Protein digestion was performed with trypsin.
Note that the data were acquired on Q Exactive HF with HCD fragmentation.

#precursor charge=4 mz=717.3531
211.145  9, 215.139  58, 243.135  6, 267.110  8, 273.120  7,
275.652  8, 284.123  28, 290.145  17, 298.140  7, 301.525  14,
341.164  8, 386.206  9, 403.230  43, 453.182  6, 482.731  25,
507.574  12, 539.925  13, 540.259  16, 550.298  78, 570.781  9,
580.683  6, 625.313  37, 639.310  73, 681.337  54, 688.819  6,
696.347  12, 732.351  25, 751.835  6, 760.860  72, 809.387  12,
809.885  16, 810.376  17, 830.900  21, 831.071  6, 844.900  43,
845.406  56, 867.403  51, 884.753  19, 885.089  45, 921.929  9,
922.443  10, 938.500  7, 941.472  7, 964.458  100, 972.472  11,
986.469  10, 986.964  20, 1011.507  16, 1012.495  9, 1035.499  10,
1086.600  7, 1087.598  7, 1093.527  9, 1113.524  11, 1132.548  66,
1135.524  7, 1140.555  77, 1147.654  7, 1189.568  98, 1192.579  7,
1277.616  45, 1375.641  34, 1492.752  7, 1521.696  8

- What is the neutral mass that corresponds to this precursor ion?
  2865.383 Da, obtained as 4 × (m/z − 1.00728).

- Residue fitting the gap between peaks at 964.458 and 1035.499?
  The peaks are 71.041 apart, matching alanine (A) with residue mass 71.037.

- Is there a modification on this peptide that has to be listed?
  No.

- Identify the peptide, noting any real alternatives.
  TLPAELRESVEEHWGPAPGEMFLDR [99%]

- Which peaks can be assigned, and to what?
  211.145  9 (internal LP), 215.139  58 (b2), 243.135  6 (internal EL), 267.110  8 (internal EH), 273.120  7 (y2-NH3),
275.652  8 (y4++), 284.123  28 (internal PGE), 290.145  17 (y2), 298.140  7 (internal PAE), 301.525  14 (?),
341.164  8 (?), 386.206  9 (y3-NH3), 403.230  43 (y3), 453.182  6 (?), 482.731  25 (y8++),
507.574  12 (?), 539.925  13 (?), 540.259  16 (?), 550.298  78 (y4), 570.781  9 (?),
580.683  6 (?), 625.313  37 (?), 639.310  73 (?), 681.337  54 (y5), 688.819  6 (?),
696.347  12 (?), 732.351  25 (?), 751.835  6 (?), 760.860  72 (?), 809.387  12 (?),
809.885  16 (?), 810.376  17 (y6), 830.900  21 (b14-NH3++), 831.071  6 (?), 844.900  43 (?),
845.406  56 (?), 867.403  51 (y7), 884.753  19 (y23+++), 885.089  45 (y23+++ iso1), 921.929  9 (?),
922.443  10 (y24+++), 938.500  7 (?), 941.472  7 (?), 964.458  100 (y8), 972.472  11 (?),
986.469  10 (?), 986.964  20 (?), 1011.507  16 (?), 1012.495  9 (?), 1035.499  10 (y9),
1086.600  7 (?), 1087.598  7 (?), 1093.527  9 (b20++), 1113.524  11 (?), 1132.548  66 (y10),
1135.524  7 (?), 1140.555  77 (?), 1147.654  7 (?), 1189.568  98 (y11), 1192.579  7 (?),
1277.616  45 (?), 1375.641  34 (y12), 1492.752  7 (?), 1521.696  8 (?)

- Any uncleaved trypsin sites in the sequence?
  Cleavage was missed after R7, for a total of 1.